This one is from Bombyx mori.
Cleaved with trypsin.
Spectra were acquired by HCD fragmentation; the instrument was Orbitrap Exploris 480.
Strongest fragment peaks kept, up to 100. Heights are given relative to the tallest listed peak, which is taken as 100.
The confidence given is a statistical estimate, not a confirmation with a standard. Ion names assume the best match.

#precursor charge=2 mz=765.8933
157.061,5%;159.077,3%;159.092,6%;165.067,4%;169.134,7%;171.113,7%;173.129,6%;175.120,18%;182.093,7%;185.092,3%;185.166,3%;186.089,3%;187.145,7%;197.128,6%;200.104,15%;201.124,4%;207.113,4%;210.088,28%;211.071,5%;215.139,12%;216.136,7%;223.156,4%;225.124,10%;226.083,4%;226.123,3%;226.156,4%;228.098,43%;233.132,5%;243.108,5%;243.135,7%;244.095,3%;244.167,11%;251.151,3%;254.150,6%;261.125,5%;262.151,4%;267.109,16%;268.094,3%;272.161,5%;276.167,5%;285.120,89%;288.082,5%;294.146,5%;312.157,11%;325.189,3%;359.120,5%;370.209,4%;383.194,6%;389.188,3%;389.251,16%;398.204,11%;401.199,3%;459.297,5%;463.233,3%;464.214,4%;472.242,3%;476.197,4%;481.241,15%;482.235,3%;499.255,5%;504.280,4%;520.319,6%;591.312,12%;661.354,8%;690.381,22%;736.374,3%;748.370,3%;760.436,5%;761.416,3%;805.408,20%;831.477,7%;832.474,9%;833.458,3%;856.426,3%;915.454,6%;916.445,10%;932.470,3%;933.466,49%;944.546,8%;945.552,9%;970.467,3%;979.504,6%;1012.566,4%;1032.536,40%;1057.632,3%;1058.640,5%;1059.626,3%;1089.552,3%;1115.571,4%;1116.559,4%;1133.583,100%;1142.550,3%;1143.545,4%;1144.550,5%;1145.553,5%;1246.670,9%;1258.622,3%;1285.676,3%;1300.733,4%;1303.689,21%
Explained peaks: b1 = 157.061, int(GL) = 171.113, int(TV-CO) = 173.129, y1 = 175.120, int(LT-CO) = 187.145, int(LT-H2O) = 197.128, a2 = 200.104, int(TV) = 201.124, b2-H2O = 210.088, b2-NH3 = 211.071, int(LT) = 215.139, b2 = 228.098, int(QD) = 244.095, int(GLT-H2O) = 254.150, b3-H2O = 267.109, b3-NH3 = 268.094, int(GLT) = 272.161, y2 = 276.167, b3 = 285.120, a4 = 370.209, y3 = 389.251, b4 = 398.204, b5-H2O = 481.241, b5 = 499.255, y4 = 504.280, y5 = 591.312, y6 = 690.381, y7 = 805.408, y8-H2O = 915.454, y8-NH3 = 916.445, y8 = 933.466, y9 = 1032.536, y10-H2O = 1115.571, y10-NH3 = 1116.559, y10 = 1133.583, y11 = 1246.670, y12-H2O = 1285.676, y12 = 1303.689
Possible identities:
- (ac)-NAGLTVQDVSDITR [70%]
Precursor neutral mass: 1529.772 Da